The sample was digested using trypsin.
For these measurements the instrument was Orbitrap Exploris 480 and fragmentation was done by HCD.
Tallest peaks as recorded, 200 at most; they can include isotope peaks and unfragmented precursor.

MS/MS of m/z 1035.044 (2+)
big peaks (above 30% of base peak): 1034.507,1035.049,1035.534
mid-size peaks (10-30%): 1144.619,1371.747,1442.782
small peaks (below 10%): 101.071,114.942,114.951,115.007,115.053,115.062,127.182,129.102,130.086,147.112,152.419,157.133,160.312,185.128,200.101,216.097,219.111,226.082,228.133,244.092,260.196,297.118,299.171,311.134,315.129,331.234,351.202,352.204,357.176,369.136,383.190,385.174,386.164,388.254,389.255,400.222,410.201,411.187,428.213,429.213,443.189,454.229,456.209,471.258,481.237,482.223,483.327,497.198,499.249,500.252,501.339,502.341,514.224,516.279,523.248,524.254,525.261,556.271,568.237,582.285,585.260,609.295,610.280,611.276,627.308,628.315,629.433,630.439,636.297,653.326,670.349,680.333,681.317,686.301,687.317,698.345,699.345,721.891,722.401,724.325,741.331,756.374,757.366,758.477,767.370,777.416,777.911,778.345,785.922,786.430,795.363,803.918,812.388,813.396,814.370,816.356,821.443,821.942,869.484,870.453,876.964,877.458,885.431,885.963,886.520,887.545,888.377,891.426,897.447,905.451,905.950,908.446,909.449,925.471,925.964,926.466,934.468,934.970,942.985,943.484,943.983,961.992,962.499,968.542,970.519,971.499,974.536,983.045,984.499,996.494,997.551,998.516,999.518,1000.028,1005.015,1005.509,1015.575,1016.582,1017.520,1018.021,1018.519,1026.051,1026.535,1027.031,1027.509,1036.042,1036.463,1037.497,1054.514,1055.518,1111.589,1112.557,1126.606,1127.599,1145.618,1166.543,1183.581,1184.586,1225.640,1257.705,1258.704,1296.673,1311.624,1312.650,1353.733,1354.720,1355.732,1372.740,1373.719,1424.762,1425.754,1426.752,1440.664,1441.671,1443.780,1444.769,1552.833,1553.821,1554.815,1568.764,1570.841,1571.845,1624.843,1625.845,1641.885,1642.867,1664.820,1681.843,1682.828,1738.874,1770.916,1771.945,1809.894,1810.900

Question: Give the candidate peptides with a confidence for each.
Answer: ALNEAQANIEEQEKLGAIK [99%]

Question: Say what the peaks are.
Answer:
* 101.071 = imm. Q
* 129.102 = y1-H2O
* 130.086 = y1-NH3
* 147.112 = y1
* 157.133 = a2
* 185.128 = b2
* 200.101 = AQ internal
* 216.097 = NE-CO internal
* 226.082 = NE-H2O internal
* 228.133 = LN internal
* 244.092 = NE internal
* 260.196 = y2
* 297.118 = NEA-H2O internal
* 299.171 = b3
* 315.129 = NEA internal
* 331.234 = y3
* 357.176 = LNE internal
* 388.254 = y4
* 389.255 = y4 iso1
* 410.201 = b4-H2O
* 411.187 = b4-NH3
* 428.213 = b4
* 429.213 = b4 iso1
* 443.189 = NEAQ internal
* 471.258 = a5
* 481.237 = b5-H2O
* 482.223 = b5-NH3
* 499.249 = b5
* 500.252 = b5 iso1
* 501.339 = y5
* 502.341 = y5 iso1
* 609.295 = b6-H2O
* 610.280 = b6-NH3
* 627.308 = b6
* 628.315 = b6 iso1
* 629.433 = y6
* 630.439 = y6 iso1
* 670.349 = a7
* 680.333 = b7-H2O
* 681.317 = b7-NH3
* 698.345 = b7
* 699.345 = b7 iso1
* 721.891 = y13^2+
* 758.477 = y7
* 777.416 = y14-NH3^2+
* 785.922 = y14^2+
* 786.430 = y14^2+ iso1
* 795.363 = b8-NH3
* 812.388 = b8
* 813.396 = b8 iso1
* 821.443 = y15^2+
* 821.942 = y15^2+ iso1
* 876.964 = y16-H2O^2+
* 877.458 = y16-NH3^2+
* 885.963 = y16^2+
* 905.451 = b17^2+
* 905.950 = b17^2+ iso1
* 908.446 = b9-NH3
* 909.449 = b9-NH3 iso1
* 925.471 = b9
* 926.466 = b9 iso1
* 934.468 = y17-NH3^2+
* 934.970 = y17-NH3^2+ iso1
* 942.985 = y17^2+
* 943.484 = y17^2+ iso1
* 943.983 = y17^2+ iso2
* 961.992 = b18^2+
* 962.499 = b18^2+ iso1
* 999.518 = y18^2+
* 1000.028 = y18^2+ iso1
* 1015.575 = y9
* 1016.582 = y9 iso1
* 1026.535 = parent-NH3^2+
* 1027.031 = parent-NH3^2+ iso1
* 1035.049 = parent^2+
* 1054.514 = b10
* 1055.518 = b10 iso1
* 1126.606 = y10-H2O
* 1144.619 = y10
* 1145.618 = y10 iso1
* 1257.705 = y11
* 1258.704 = y11 iso1
* 1311.624 = b12
* 1353.733 = y12-H2O
* 1354.720 = y12-NH3
* 1355.732 = y12-NH3 iso1
* 1371.747 = y12
* 1372.740 = y12 iso1
* 1424.762 = y13-H2O
* 1425.754 = y13-NH3
* 1426.752 = y13-NH3 iso1
* 1440.664 = b13
* 1441.671 = b13 iso1
* 1442.782 = y13
* 1443.780 = y13 iso1
* 1552.833 = y14-H2O
* 1553.821 = y14-NH3
* 1554.815 = y14-NH3 iso1
* 1568.764 = b14
* 1570.841 = y14
* 1571.845 = y14 iso1
* 1624.843 = y15-NH3
* 1625.845 = y15-NH3 iso1
* 1641.885 = y15
* 1664.820 = b15-NH3
* 1681.843 = b15
* 1770.916 = y16
* 1809.894 = b17
* 1810.900 = b17 iso1

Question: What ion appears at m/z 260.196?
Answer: m/z 260.196 is y2: the last 2 residues (IK), charge 1+.